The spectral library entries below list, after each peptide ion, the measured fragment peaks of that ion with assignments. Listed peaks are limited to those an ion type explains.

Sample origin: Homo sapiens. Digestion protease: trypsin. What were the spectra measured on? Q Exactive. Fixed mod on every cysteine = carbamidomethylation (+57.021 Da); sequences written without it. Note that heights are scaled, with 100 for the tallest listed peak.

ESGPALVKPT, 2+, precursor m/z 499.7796
102.06, 13 <a1>
189.09, 10 <a2>
217.12, 100 <y2>
345.21, 40 <y3>
424.18, 32 <b5-H2O>
444.28, 17 <y4>
537.27, 11 <b6-H2O>
557.37, 17 <y5>
628.40, 17 <y6>
725.45, 5 <y7>
782.48, 5 <y8>
Estimated confidence: confident

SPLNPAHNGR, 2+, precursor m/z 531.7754
110.07, 17 <imm(H)>
157.10, 33 <a2>
185.10, 28 <b2>
228.13, 5 <int LN>
232.14, 3 <y2>
280.17, 18 <b3-H2O>
298.17, 15 <b3>
326.16, 11 <y6++>
346.18, 6 <y3>
374.68, 3 <y7-NH3++>
383.19, 8 <y7++>
395.19, 5 <b4-NH3>
412.22, 10 <b4>
439.73, 2 <y8++>
483.24, 12 <y4>
488.26, 10 <y9++>
523.26, 9 <precursor-NH3++>
554.28, 9 <y5>
634.31, 7 <y6-NH3>
651.33, 100 <y6>
748.34, 5 <y7-NH3>
765.37, 37 <y7>
861.43, 6 <y8-NH3>
878.46, 19 <y8>
Estimated confidence: confident

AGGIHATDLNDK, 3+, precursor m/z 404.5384
110.07, 100 <imm(H)>
130.08, 26 <y1-NH3>
147.11, 35 <y1>
158.09, 5 <a3>
244.13, 9 <y2-H2O>
262.14, 32 <y2>
308.17, 11 <int GIH>
330.17, 5 <int TDL>
359.16, 12 <y3-NH3>
365.19, 23 <int GGIH>
376.18, 20 <y3>
425.18, 12 <int HATD>
448.22, 13 <y8-H2O++>
457.22, 64 <y8++>
489.27, 21 <y4>
542.28, 6 <y10++>
561.78, 8 <y11-H2O++>
570.79, 36 <y11++>
604.30, 10 <y5>
705.34, 29 <y6>
758.36, 6 <y7-H2O>
776.38, 48 <y7>
913.44, 15 <y8>
Estimated confidence: confident

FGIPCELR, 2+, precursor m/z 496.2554
102.06, 14 <imm(E)>
120.08, 90 <imm(F)>
133.04, 5 <imm(C(cam))>
158.09, 4 <y1-NH3>
175.12, 25 <y1>
177.10, 6 <a2>
205.10, 19 <b2>
288.20, 13 <y2>
337.67, 42 <y5++>
577.27, 14 <y4>
657.30, 3 <y5-NH3>
674.33, 100 <y5>
787.42, 4 <y6>
844.44, 9 <y7>
Estimated confidence: confident